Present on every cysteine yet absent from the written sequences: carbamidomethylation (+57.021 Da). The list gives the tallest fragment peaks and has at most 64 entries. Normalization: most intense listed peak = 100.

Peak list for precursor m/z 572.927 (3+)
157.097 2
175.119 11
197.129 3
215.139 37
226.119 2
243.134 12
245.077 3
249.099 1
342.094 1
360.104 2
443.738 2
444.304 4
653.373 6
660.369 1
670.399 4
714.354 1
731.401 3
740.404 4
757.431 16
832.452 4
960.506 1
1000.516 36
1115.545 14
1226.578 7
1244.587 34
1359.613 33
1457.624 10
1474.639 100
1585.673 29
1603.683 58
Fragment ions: 175.119 y1, 444.304 y3, 670.399 y5, 757.431 y6, 443.738 y7++, 1000.516 y8, 1115.545 y9, 1244.587 y10, 1359.613 y11, 1474.639 y12, 1603.683 y13, 243.134 b2, 653.373 y5-NH3, 740.404 y6-NH3, 1226.578 y10-H2O, 1457.624 y12-NH3, 1585.673 y13-H2O, 215.139 a2, 245.077 ED internal, 342.094 EDD-H2O internal, 360.104 EDD internal
Leading candidate: LEDDEDNESPEIRR
P(correct): 0.99
Elemental formula: C68H109N21O31; Explained intensity: 96%; Bonds covered: 11 of 13; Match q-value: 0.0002; From protein: SURF6 homolog gldi-11 (gldi-11, Q23525); Measured neutral mass: 1715.759 Da

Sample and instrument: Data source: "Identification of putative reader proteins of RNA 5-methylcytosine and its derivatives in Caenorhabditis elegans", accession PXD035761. The sample comes from Caenorhabditis elegans. Sample details: material: whole worm lysate, RNA bait pulldown; time: gravid adult; medium: NGM plates with E. coli HB101. Protease: trypsin. The data come from Q Exactive. Processing: isotope clusters collapsed and converted to charge 1; other peaks left as measured.